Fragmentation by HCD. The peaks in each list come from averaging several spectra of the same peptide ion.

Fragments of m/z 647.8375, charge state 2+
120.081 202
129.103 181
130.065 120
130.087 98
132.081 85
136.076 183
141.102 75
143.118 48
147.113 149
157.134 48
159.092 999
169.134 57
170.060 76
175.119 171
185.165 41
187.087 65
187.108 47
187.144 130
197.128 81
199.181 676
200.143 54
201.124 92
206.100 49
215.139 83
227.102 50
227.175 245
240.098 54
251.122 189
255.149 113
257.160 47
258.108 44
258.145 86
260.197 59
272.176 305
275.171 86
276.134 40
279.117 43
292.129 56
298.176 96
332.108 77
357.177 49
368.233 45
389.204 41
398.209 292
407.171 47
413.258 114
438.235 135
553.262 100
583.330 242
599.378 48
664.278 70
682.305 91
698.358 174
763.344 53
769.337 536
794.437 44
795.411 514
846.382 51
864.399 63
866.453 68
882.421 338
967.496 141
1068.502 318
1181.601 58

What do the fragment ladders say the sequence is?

From precursor m/z 647.8375 and charge 2+, the neutral mass comes to 1293.660 Da.

y ladder (C-terminus first), start = water + proton (19.018):
y1 147.113: +128.095 = K
y2 275.171: +128.058 = Q
y3 438.235: +163.064 = Y
y4 553.262: +115.027 = D
y5 682.305: +129.043 = E
y6 769.337: +87.032 = S
y7 882.421: +113.084 = L/I
y8 1068.502: +186.081 = W
From the final y ion to the whole peptide (MH+): 226.17 = a mass that would fit L/I + L/I

b series, N-terminal end first, starting from the mass of a proton (1.007):
b2 227.175: +226.168 = a mass that would fit L/I + L/I
b3 413.258: +186.083 = W

That gives <226.168>WLSEDYQK; these steps do not settle the rest. Read L as L or I.

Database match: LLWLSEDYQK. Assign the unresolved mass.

226.168: LL, 226.168 by calculation
Its calculated mass is 1293.661 Da, and the precursor gives 1293.660.

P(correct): 99%
Fragment ions: 159.092 -> immonium W, 199.181 -> a2, 769.337 -> y6, 882.421 -> y7, 1068.502 -> y8, 227.175 -> b2, 136.076 -> immonium Y, 129.103 -> y1-H2O, 147.113 -> y1, 438.235 -> y3, 413.258 -> b3, 553.262 -> y4, 130.087 -> y1-NH3, 201.124 -> internal-LS, 682.305 -> y5, 258.145 -> y2-NH3, 275.171 -> y2, 332.108 -> internal-SED, 292.129 -> internal-YQ, 257.160 -> y2-H2O